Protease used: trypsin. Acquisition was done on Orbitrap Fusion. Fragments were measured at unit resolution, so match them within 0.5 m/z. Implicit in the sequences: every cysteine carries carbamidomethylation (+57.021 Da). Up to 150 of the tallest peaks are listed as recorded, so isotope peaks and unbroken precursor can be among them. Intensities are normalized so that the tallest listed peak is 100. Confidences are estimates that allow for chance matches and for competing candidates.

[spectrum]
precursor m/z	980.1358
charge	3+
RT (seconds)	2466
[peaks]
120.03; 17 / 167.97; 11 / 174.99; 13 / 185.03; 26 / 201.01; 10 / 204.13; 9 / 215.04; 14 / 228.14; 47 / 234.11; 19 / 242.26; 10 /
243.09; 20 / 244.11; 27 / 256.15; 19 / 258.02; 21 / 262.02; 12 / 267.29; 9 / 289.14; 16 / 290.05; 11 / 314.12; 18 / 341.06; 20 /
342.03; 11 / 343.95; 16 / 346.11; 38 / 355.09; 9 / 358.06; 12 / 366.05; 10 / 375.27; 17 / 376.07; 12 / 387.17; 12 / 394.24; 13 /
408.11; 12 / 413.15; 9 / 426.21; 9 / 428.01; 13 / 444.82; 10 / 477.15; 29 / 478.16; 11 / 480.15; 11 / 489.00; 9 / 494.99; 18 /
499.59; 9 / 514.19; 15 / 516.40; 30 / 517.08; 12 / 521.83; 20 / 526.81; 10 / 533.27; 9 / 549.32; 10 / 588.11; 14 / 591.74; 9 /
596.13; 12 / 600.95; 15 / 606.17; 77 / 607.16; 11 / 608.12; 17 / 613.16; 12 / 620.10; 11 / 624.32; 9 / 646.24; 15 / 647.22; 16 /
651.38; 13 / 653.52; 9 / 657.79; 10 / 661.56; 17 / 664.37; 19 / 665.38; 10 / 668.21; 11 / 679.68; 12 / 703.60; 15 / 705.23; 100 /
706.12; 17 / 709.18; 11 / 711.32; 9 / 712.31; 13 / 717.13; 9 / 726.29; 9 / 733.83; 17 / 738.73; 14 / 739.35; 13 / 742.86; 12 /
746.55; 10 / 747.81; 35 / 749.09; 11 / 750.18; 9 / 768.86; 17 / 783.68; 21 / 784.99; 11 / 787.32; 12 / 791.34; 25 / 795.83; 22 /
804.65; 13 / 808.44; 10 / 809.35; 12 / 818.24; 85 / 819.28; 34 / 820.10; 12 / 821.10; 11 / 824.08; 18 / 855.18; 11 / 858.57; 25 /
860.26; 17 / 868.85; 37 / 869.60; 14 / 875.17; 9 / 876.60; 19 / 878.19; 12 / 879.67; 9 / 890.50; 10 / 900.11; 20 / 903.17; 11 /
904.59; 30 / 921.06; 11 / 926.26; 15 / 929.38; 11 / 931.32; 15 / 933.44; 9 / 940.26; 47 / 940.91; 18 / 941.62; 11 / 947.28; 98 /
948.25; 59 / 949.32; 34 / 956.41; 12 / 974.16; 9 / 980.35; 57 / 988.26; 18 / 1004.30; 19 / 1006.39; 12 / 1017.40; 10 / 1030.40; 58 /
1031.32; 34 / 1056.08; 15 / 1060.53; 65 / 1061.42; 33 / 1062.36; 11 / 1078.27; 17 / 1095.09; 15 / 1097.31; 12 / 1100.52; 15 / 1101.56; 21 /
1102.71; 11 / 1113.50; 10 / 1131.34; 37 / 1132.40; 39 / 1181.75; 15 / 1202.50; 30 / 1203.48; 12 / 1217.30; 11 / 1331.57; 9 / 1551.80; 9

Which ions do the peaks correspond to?
174.99 y1, 289.14 y3, 346.11 y4, 477.15 y5, 606.17 y6, 705.23 y7, 818.24 y8, 947.28 y9, 1060.53 y10, 1131.34 y11, 1202.50 y12, 1331.57 y13, 228.14 b2, 712.31 b12^2, 747.81 b13^2, 868.85 b15^2, 940.26 b17^2, 215.04 y2-NH3, 929.38 y9-H2O, 1113.50 y11-H2O, 358.06 b3-NH3, 904.59 b16^2 or y25^3, 120.03 F immonium, 478.16 y5 isotope, 607.16 y6 isotope, 706.12 y7 isotope, 819.28 y8 isotope, 948.25 y9 isotope, 1061.42 y10 isotope, 1203.48 y12 isotope

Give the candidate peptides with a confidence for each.
LNFFGEDPDKMEALEAAIEIVEMGGGR
Estimated probability: 99%

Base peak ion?
For m/z 705.23, the assignment is y7: the last 7 residues (VEMGGGR), charge 1+.

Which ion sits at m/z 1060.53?
The signal at m/z 1060.53 corresponds to y10, namely the last 10 residues (IEIVEMGGGR), charge 1+.